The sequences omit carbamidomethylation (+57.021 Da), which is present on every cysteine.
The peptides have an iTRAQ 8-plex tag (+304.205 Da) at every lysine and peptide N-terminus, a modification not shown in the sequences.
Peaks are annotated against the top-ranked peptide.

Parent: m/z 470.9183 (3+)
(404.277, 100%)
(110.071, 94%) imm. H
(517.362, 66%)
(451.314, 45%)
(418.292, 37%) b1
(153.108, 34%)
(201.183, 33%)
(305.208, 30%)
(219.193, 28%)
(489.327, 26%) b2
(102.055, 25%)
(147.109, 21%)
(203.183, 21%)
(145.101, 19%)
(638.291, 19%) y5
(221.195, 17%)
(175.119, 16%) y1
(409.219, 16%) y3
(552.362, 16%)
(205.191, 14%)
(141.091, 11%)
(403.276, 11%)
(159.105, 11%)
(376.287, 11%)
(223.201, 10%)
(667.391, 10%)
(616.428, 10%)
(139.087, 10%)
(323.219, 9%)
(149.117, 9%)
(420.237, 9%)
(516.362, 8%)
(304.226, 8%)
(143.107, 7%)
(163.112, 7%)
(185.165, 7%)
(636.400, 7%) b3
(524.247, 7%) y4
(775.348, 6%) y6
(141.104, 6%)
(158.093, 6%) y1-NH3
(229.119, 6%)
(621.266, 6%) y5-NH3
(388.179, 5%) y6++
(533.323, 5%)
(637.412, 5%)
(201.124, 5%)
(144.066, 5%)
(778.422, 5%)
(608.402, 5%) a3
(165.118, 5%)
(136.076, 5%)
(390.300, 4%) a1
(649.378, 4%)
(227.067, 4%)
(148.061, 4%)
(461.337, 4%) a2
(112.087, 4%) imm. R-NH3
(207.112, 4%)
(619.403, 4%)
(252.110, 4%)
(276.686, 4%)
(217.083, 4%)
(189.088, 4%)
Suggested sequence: LAFHNDSFR 0.99
Modifications: only the fixed ones | Chemical formula: C57[13C]7H95N18[15N]O17 | Monoisotopic mass: 1409.7359 Da | Cleavages seen: 7 of 8 | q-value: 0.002 | Protein match: Vacuolar protein sorting 13 homolog C (VPS13C, A0A452FH58) | Organism: Capra hircus | Measured neutral mass: 1409.733 Da | Order taken from the database: S7-F8

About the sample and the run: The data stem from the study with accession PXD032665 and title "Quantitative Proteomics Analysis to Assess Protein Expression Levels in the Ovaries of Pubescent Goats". Sample from Capra hircus. Conditions of this sample: strain: Anhui white goat; material: ovary; itraq mix: prepubertal and pubertal ovaries. For digestion, trypsin was used. Instrument for these spectra: Q Exactive HF.